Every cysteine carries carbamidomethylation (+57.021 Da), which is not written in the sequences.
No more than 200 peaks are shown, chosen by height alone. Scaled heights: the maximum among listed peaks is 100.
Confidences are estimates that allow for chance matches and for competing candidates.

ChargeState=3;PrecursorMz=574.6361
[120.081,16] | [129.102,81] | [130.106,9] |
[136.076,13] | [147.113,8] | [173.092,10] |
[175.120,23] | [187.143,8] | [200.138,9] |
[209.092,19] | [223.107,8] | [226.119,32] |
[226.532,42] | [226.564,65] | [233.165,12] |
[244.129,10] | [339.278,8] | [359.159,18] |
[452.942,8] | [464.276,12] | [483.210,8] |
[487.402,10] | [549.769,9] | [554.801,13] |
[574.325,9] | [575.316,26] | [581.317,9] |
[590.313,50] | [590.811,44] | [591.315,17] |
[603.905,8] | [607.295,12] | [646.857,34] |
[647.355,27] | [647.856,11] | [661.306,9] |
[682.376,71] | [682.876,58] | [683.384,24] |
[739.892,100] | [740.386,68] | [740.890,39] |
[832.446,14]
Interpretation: DKDAIATSAFSGLNRR
Assignment confidence: 0.90
PTMs: none | Backbone bonds with an ion: 6 of 15 | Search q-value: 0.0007 | Neutral mass: 1720.886 Da | Residues whose order the peaks leave open: D1-K2, T7-R15
Marked peaks: 175.120 y1 | 554.801 y10²⁺ | 590.313 y11²⁺ | 646.857 y12²⁺ | 682.376 y13²⁺ | 739.892 y14²⁺ | 244.129 b2 | 359.159 b3 | 832.446 y7-NH3 | 581.317 y11-H2O²⁺ | 226.119 b2-H2O | 173.092 internal-AT | 120.081 imm. F | 590.811 y11²⁺ 13C | 591.315 y11²⁺ 13C2 | 647.355 y12²⁺ 13C | 647.856 y12²⁺ 13C2 | 682.876 y13²⁺ 13C | 683.384 y13²⁺ 13C2

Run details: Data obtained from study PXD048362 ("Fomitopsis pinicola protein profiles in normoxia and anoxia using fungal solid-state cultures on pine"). Origin (species): Fomitopsis pinicola. The digestion used trypsin. The instrument used was Orbitrap Exploris 480.